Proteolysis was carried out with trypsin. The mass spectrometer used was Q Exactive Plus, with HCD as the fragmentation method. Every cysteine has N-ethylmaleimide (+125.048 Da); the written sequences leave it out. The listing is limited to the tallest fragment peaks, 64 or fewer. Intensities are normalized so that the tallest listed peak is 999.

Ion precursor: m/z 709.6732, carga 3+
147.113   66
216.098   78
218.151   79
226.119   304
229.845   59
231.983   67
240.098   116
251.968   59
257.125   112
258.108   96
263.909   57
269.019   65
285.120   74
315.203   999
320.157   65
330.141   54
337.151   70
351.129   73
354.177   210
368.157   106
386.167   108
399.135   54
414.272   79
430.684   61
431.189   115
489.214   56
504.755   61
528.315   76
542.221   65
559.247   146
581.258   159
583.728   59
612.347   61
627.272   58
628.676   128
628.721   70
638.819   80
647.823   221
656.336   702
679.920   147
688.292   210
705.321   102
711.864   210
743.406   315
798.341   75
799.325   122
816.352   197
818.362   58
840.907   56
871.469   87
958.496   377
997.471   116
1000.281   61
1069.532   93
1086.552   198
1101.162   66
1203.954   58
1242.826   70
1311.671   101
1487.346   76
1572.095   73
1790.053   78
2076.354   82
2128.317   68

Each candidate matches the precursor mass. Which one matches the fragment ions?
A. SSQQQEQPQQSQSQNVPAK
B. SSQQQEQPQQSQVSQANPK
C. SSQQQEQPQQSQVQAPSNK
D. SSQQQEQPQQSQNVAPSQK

Choose A, SSQQQEQPQQSQSQNVPAK.

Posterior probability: 99%
Peak labels: 147.11 -> y1 | 218.15 -> y2 | 315.20 -> y3 | 414.27 -> y4 | 528.32 -> y5 | 743.41 -> y7 | 871.47 -> y8 | 958.50 -> y9 | 1086.55 -> y10 | 1311.67 -> y12 | 656.34 -> y12++ | 431.19 -> b4 | 559.25 -> b5 | 688.29 -> b6 | 816.35 -> b7 | 1069.53 -> y10-NH3 | 647.82 -> y12-NH3++ | 285.12 -> b3-H2O | 542.22 -> b5-NH3 | 798.34 -> b7-H2O | 799.33 -> b7-NH3 | 216.10 -> internal SQ | 226.12 -> internal QP | 240.10 -> internal QE-H2O | 257.13 -> internal QQ | 258.11 -> internal QE | 330.14 -> internal SQN | 354.18 -> internal QPQ | 368.16 -> internal QQE-H2O | 386.17 -> internal QQE